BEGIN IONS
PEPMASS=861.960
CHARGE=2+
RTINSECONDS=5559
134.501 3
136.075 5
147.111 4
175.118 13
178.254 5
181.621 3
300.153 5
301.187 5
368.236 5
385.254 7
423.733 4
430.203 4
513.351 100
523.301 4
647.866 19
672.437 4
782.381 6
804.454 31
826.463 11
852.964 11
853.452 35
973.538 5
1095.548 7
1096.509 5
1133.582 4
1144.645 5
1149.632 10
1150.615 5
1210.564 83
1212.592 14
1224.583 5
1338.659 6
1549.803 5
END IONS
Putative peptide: DAIEQPSRPTDKPLR
Chance of being right: 0.99
Calculated monoisotopic mass: 1721.9060 Da | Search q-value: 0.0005 | Observed mass: 1721.905 Da | Peptide ends: one end was not made by the enzyme | Order not fixed by the main ion series: A2-I3, Q5-R8, P9-T10, P13-L14
Fragment annotation: [(175.118, "y1"), (300.153, "b3"), (368.236, "y3-17"), (385.254, "y3"), (513.351, "y4"), (647.866, "y11^2+"), (804.454, "y14^2+"), (826.463, "y7"), (852.964, "parent-18^2+"), (853.452, "parent-17^2+"), (1095.548, "b10"), (1149.632, "y10-17"), (1210.564, "b11"), (1338.659, "b12")]

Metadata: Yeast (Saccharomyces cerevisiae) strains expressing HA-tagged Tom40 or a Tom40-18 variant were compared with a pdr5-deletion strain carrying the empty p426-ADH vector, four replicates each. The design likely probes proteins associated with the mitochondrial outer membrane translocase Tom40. Conditions of this sample: organism: Saccharomyces cerevisiae. The proteins underwent trypsin digestion. MS2 fragmentation method: HCD.